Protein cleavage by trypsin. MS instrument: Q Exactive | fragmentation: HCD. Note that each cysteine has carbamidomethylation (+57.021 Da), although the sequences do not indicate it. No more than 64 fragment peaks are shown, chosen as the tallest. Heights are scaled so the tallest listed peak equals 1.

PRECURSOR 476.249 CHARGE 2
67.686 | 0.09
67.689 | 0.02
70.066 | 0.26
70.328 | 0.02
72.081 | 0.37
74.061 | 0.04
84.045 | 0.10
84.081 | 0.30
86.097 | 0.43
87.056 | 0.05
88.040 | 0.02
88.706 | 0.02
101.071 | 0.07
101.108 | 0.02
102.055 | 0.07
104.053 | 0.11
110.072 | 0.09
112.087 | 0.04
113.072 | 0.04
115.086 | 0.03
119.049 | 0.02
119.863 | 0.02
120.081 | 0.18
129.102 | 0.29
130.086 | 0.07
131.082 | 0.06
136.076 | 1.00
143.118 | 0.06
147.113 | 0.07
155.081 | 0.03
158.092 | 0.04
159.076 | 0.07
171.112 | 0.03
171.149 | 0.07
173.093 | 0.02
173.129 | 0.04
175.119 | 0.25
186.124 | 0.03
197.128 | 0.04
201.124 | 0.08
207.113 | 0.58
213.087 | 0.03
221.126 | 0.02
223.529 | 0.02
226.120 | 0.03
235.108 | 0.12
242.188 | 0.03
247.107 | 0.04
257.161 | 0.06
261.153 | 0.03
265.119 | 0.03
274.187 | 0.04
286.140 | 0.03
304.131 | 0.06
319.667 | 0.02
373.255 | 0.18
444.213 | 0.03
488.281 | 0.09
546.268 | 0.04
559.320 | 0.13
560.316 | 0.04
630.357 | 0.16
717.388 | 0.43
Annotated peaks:
ion	m/z
imm(V)	72.081
imm(D)	88.040
imm(R-NH3)	112.087
internal SA-CO	131.082
imm(Y)	136.076
y1-NH3	158.092
internal SA	159.076
y1	175.119
a2	207.113
b2	235.108
y2-NH3	257.161
y2	274.187
internal ADV	286.140
b3-H2O	304.131
y3	373.255
y4	488.281
y5	559.320
y6	630.357
y7	717.388
Putative peptide: AYSAADVVR (0.99)
Modifications: none
Elemental formula: C41H66N12O14
Theoretical neutral mass: 950.4821 Da
Explained intensity: 54%
Measured neutral mass: 950.483 Da